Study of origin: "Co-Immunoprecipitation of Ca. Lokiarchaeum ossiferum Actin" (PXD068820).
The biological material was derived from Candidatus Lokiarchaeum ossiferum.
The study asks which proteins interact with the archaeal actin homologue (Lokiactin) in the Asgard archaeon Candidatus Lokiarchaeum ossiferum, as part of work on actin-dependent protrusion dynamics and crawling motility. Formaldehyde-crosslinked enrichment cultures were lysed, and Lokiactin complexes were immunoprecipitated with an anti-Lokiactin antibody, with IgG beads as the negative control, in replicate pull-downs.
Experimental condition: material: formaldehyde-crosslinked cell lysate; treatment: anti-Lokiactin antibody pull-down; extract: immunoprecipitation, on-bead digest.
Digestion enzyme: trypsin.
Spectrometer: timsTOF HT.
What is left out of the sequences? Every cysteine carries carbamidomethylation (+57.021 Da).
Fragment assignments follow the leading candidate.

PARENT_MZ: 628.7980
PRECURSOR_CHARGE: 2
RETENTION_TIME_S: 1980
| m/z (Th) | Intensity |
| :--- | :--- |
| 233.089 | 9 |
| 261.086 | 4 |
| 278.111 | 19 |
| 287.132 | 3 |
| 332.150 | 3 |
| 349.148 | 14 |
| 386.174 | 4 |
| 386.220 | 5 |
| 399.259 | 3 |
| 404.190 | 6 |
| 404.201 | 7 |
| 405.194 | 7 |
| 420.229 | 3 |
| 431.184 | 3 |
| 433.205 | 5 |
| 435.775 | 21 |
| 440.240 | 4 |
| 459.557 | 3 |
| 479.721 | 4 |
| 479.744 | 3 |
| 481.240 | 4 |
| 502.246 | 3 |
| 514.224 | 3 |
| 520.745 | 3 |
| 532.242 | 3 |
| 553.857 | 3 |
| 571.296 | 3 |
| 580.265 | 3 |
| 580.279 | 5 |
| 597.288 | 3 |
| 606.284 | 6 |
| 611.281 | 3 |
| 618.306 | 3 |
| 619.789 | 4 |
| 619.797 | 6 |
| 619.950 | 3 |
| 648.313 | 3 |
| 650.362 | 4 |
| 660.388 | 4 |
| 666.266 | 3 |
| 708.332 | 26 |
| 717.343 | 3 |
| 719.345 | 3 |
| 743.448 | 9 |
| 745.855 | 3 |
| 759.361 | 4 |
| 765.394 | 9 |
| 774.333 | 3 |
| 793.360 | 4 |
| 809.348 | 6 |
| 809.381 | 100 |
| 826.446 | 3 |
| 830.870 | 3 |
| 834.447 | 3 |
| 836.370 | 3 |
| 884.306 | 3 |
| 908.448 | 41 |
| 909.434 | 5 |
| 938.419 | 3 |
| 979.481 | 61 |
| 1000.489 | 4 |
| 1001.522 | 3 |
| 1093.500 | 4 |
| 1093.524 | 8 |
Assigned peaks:
  433.205 y3 +EER
  580.279 y4 +F
  708.332 y5 +Q
  809.381 y6 +T
  405.194 y6^2+
  908.448 y7 +V
  979.481 y8 +A
  1093.524 y9 +N
  278.111 b2 +YN
  349.148 b3 +A
  287.132 y2-NH3
  481.240 y8-H2O^2+
  261.086 b2-NH3
  532.242 b5-NH3
  619.797 parent-H2O^2+
Possible sequences: {"YNAVTQFEER": "99%"}
Modifications: none
Mass error: -1.5 ppm
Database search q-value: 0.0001
Source protein: Aminopeptidase (NEF87_002582, A0ABY6HVA7)
Protein positions: 112-121
Protein's organism: Candidatus Lokiarchaeum
Measured neutral mass: 1255.581 Da
Residues the ladder does not order: E8-R10